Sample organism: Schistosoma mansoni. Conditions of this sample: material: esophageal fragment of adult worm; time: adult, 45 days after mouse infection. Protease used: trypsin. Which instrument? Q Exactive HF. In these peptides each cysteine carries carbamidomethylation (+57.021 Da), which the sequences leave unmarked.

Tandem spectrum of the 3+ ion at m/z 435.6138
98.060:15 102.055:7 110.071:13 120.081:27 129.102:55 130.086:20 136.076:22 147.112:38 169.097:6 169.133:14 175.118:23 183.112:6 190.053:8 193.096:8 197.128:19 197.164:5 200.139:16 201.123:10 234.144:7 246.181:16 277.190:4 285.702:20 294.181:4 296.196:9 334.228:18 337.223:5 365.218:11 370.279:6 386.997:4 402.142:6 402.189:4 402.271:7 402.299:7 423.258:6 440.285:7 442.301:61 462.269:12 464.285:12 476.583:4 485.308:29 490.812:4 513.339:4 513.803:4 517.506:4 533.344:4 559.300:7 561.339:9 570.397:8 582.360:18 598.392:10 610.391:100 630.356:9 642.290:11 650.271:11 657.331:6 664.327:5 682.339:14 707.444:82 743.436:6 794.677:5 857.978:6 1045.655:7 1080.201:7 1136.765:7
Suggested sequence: KKDILPPAPVVK
P(correct): 0.99
PTMs: none
Formula: C62H109N15O15
Calculated mass: 1303.8228 Da
Bond coverage: 8 of 11
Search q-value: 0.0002
Precursor neutral mass: 1303.820 Da
Marked peaks: y6 = 610.391 | y7 = 707.444 | y4 = 442.301 | b2^2 = 129.102 | y1 = 147.112 | b4 = 485.308 | y1-17 = 130.086 | internal PV = 197.128 | y2 = 246.181 | internal PV-28 = 169.133 | internal PPAPV = 462.269 | internal PAPVV = 464.285 | internal PAPV = 365.218 | b5 = 598.392 | internal PPAPVV = 561.339 | internal PVV = 296.196 | a5 = 570.397 | internal PA = 169.097 | y5 = 513.339